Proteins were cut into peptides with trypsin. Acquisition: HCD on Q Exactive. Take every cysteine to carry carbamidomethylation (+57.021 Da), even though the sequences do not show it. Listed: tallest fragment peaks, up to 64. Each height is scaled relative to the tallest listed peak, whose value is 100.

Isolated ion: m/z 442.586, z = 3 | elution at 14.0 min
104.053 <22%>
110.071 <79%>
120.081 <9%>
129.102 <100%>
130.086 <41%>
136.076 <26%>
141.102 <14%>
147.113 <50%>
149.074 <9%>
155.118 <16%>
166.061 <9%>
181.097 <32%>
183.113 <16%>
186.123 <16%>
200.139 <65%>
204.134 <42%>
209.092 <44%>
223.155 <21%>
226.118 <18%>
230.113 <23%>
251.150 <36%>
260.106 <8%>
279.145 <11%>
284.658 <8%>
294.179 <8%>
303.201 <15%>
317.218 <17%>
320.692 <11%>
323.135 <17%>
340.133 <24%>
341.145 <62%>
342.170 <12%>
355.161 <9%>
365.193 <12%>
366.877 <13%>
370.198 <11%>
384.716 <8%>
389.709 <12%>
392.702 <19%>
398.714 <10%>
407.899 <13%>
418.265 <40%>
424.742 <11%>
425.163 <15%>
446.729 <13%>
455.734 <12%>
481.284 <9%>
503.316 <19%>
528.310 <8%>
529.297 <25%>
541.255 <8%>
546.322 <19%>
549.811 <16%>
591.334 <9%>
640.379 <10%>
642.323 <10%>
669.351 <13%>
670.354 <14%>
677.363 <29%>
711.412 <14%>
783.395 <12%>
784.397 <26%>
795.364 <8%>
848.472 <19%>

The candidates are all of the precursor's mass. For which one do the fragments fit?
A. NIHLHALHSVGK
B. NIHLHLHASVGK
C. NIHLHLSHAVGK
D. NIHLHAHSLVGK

Option D.

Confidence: 99%
Peak labels:
- y1-H2O, 129.102
- imm H, 110.071
- a2, 200.139
- y1, 147.113
- y2, 204.134
- y1-NH3, 130.086
- y5, 503.316
- y8, 848.472
- y10²⁺, 549.811
- y2-H2O, 186.123
- y3, 303.201
- y7, 711.412
- b6-NH3, 669.351
- y10³⁺, 366.877
- b8-H2O²⁺, 446.729
- b8²⁺, 455.734
- b3, 365.193
- y6²⁺, 320.692
- y8²⁺, 424.742
- y6, 640.379
- y9²⁺, 481.284